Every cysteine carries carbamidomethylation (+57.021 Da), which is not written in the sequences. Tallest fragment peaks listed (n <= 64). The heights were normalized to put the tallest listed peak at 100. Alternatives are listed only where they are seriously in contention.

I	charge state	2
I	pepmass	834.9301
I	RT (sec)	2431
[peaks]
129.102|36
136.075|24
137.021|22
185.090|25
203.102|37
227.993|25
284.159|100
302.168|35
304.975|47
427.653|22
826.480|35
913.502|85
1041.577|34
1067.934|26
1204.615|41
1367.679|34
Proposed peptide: TTVYYQSPLESKPR (good, 90%)
Calculated monoisotopic mass: 1667.8519 Da; Error: -3.7 ppm; Matched intensity: 72%; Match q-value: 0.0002; Protein: ATPase family AAA domain-containing protein 2 (Atad2, G3X963); Protein positions: 280-293; Species: Mus musculus; Precursor neutral mass: 1667.846 Da; Order not shown by the fragments: P8-R14
Fragment annotation:
immonium Y 136.075
b2-H2O 185.090
b2 203.102
b3-H2O 284.159
b3 302.168
y7 826.480
y8 913.502
y9 1041.577
y10 1204.615
y11 1367.679

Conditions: Taxon: Mus musculus. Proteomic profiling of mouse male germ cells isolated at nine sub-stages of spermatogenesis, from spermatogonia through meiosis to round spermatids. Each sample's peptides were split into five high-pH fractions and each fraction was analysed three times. Experimental condition: material: male germ cells; fraction: fraction 4. The digest was prepared with trypsin. MS2 spectra: HCD, acquired on Q Exactive HF.